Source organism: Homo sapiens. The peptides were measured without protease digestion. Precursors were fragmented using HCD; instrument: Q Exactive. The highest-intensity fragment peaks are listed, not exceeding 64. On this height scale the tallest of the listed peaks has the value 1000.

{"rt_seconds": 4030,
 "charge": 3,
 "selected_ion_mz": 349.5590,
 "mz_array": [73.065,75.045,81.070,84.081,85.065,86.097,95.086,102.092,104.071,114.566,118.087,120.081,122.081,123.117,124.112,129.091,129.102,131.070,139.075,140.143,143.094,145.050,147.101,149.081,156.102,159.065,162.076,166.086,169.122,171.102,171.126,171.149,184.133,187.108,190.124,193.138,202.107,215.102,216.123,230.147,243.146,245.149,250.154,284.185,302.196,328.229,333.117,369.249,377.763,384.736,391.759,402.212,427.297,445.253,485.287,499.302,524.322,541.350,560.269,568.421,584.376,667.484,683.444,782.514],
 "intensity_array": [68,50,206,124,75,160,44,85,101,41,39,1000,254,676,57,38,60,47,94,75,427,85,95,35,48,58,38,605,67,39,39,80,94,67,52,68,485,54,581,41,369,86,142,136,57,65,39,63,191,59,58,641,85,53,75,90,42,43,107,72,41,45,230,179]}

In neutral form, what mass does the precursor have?
A neutral mass of 1045.655 Da follows from (m/z − 1.00728) × 3.

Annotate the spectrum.
- 166.09: y1
- 215.10: b2
- 584.38: b5
- 683.44: b6
- 782.51: b7
- 391.76: b7²⁺
- 187.11: a2
- 84.08: immonium K-NH3
- 86.10: immonium L/I
- 120.08: immonium F

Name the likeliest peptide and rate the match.
VDKKLVVVF, 0.99

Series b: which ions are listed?
b2, b5, b6 and b7.

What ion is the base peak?
The m/z 120.081 peak is immonium F, meaning the immonium ion of phenylalanine.

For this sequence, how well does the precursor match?
The m/z should be 349.5585 in theory, so the error is +1.5 ppm.